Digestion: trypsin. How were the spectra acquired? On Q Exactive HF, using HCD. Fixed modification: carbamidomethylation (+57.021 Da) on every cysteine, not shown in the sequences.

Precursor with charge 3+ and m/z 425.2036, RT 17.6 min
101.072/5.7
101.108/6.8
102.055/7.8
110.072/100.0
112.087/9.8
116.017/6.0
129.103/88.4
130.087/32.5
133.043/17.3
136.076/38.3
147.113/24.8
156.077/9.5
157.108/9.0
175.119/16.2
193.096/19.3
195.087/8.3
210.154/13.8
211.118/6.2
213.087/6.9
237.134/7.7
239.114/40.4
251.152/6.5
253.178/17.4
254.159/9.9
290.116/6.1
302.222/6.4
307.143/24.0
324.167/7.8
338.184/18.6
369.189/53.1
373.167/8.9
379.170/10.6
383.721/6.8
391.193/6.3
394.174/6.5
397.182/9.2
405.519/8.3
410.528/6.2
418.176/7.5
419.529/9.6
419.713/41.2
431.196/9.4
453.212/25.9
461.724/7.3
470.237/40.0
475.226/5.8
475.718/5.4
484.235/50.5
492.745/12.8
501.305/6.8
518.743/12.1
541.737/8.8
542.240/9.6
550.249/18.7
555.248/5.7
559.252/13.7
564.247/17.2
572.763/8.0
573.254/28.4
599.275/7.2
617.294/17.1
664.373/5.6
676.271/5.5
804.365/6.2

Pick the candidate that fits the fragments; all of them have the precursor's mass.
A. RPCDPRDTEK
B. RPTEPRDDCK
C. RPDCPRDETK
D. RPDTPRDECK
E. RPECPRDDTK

Option D, RPDTPRDECK.

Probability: 99%
What each peak is:
101.108  imm K
102.055  imm E
112.087  imm R-NH3
129.103  y1-H2O
130.087  y1-NH3
133.043  imm C(cam)
147.113  y1
237.134  b2-NH3
254.159  b2
290.116  y2-NH3
307.143  y2
369.189  b3
373.167  y9 3+
394.174  y6-NH3 2+
418.176  y3-H2O
419.529  prec-NH3 3+
419.713  b7 2+
453.212  y7 2+
470.237  b4
475.226  b8-H2O 2+
475.718  b8-NH3 2+
484.235  b8 2+
550.249  y9-H2O 2+
555.248  b9-H2O 2+
559.252  y9 2+
564.247  b9 2+
804.365  y6